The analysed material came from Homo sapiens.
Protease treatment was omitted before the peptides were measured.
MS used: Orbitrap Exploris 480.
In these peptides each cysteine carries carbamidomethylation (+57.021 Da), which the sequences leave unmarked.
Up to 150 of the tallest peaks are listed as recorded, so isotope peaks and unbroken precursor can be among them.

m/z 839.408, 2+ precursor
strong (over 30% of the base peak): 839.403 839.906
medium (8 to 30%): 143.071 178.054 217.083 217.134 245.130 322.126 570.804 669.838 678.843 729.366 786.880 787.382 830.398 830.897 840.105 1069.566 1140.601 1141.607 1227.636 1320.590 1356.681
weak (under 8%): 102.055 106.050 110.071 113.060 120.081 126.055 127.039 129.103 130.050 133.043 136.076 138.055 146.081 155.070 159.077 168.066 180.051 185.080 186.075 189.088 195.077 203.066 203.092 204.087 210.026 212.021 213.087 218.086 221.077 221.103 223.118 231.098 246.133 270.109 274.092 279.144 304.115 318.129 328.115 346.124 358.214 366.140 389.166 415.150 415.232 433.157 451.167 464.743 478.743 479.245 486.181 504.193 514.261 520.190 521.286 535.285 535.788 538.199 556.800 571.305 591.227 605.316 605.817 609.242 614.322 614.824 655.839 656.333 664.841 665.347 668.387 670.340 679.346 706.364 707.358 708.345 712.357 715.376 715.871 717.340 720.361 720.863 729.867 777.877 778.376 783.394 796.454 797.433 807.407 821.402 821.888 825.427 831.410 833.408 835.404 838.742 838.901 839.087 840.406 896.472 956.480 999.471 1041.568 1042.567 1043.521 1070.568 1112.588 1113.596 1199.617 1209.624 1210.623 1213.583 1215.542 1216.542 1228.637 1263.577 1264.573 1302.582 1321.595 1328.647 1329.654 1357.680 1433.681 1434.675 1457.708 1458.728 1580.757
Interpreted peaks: 106.050 y1; 221.077 y2; 322.126 y3; 451.167 y4; 538.199 y5; 609.242 y6; 1263.577 y11; 1320.590 y12; 1433.681 y13; 717.340 y13++; 1580.757 y14; 245.130 b2; 358.214 b3; 415.232 b4; 668.387 b6; 796.454 b7; 956.480 b8; 478.743 b8++; 1069.566 b9; 535.285 b9++; 1140.601 b10; 570.804 b10++; 1227.636 b11; 614.322 b11++; 1356.681 b12; 678.843 b12++; 729.366 b13++; 786.880 b14++; 203.066 y2-H2O; 304.115 y3-H2O; 433.157 y4-H2O; 520.190 y5-H2O; 591.227 y6-H2O; 1302.582 y12-H2O; 1209.624 b11-H2O; 605.316 b11-H2O++; 669.838 b12-H2O++; 720.361 b13-H2O++; 777.877 b14-H2O++; 217.134 a2; 1041.568 a9; 830.398 precursor-H2O++; 839.403 precursor++; 159.077 internal AS; 189.088 internal SE-CO; 213.087 internal ET-H2O; 217.083 internal SE; 231.098 internal ET; 318.129 internal SET; 328.115 internal ETD-H2O; 346.124 internal ETD; 389.166 internal ASET; 102.055 imm E; 120.081 imm F; 133.043 imm C(cam); 218.086 internal SE isotope; 246.133 b2 isotope; 479.245 b8++ isotope; 535.788 b9++ isotope; 571.305 b10++ isotope; 605.817 b11-H2O++ isotope; 614.824 b11++ isotope; 670.340 b12-H2O++ isotope; 679.346 b12++ isotope; 720.863 b13-H2O++ isotope; 729.867 b13++ isotope; 778.376 b14-H2O++ isotope; 787.382 b14++ isotope; 830.897 precursor-H2O++ isotope; 839.906 precursor++ isotope; 840.406 precursor++ 2nd isotope; 1042.567 a9 isotope; 1070.568 b9 isotope; 1141.607 b10 isotope; 1210.623 b11-H2O isotope; 1228.637 b11 isotope; 1264.573 y11 isotope; 1321.595 y12 isotope; 1357.680 b12 isotope; 1434.675 y13 isotope
Candidate: PFLGPRQCIASETDS
Certainty: high, 90%
Calculated mass: 1676.7828 Da | Share of listed intensity explained: 78% | Protein match: Left-right determination factor 1 (LEFTY1, O75610) | Neutral mass: 1676.801 Da | Order taken from the database: P5-R6